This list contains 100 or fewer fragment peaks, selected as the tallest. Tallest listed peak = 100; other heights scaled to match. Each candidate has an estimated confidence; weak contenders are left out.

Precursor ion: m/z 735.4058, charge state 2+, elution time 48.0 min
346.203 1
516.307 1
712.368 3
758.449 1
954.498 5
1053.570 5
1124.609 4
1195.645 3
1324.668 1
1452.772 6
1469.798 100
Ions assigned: 346.20 = y3, 516.31 = y5, 758.45 = y7, 712.37 = b7, 954.50 = b9, 1053.57 = b10, 1124.61 = b11, 1195.65 = b12, 1469.80 = precursor
Sequence: RAGLQADLEVAAQK
How sure: 0.90
Modifications: none
Elemental formula: C62H108N20O21
Matched intensity: 94%
Bond coverage: 5 of 13
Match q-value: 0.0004
Measured neutral mass: 1468.797 Da
Order taken from the database: R1-D7, L8-E9, Q13-K14

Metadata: The sample under study is from Homo sapiens. Sample conditions: material: esophageal biopsy. Proteins were subjected to digestion with trypsin. Spectra were acquired on timsTOF Pro 2.